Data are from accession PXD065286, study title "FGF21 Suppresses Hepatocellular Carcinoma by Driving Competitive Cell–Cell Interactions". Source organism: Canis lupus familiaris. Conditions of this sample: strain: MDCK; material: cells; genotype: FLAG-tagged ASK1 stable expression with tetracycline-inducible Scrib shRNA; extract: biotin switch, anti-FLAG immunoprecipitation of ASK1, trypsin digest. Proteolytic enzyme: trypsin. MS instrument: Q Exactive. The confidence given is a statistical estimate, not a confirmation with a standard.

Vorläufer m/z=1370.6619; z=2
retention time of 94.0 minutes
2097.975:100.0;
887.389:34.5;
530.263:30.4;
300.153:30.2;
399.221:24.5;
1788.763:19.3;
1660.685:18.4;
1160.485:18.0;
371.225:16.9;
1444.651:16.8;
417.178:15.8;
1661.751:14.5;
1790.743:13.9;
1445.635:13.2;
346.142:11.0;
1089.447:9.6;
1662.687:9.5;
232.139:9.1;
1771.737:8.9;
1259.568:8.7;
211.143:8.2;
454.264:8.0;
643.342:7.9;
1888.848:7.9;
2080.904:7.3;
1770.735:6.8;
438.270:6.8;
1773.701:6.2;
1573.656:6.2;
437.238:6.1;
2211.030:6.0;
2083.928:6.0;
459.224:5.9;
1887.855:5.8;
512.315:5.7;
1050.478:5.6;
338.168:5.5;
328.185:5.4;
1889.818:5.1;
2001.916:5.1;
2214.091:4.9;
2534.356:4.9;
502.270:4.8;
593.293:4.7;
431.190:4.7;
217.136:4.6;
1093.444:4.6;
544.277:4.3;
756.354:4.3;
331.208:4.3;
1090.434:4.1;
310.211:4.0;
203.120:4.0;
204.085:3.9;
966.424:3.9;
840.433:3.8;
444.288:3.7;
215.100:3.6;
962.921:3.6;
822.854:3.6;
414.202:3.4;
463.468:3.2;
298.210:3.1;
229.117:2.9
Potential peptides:
* ALDVMIPLVQSEGQVASDMYC[+45.9877]LVGR | 0.90
Neutral mass: 2739.309 Da
Assigned peaks: 211.14 [internal-IP], 215.10 [internal-DV], 229.12 [internal-LD], 232.14 [y2], 300.15 [b3], 310.21 [internal-PLV], 328.19 [internal-LDV], 331.21 [y3], 346.14 [internal-DVM], 371.23 [a4], 399.22 [b4], 438.27 [internal-PLVQ], 444.29 [y4], 459.22 [internal-LDVM], 502.27 [a5], 530.26 [b5], 593.29 [y5], 643.34 [b6], 756.35 [y6], 887.39 [y7], 1089.45 [y9], 1160.49 [y10], 1259.57 [y11], 1444.65 [y13], 1573.66 [y14], 1660.69 [y15], 1770.74 [y16-H2O], 1771.74 [y16-NH3], 1788.76 [y16], 1887.86 [y17], 1888.85 [y17 iso1], 2097.98 [y19], 2211.03 [y20]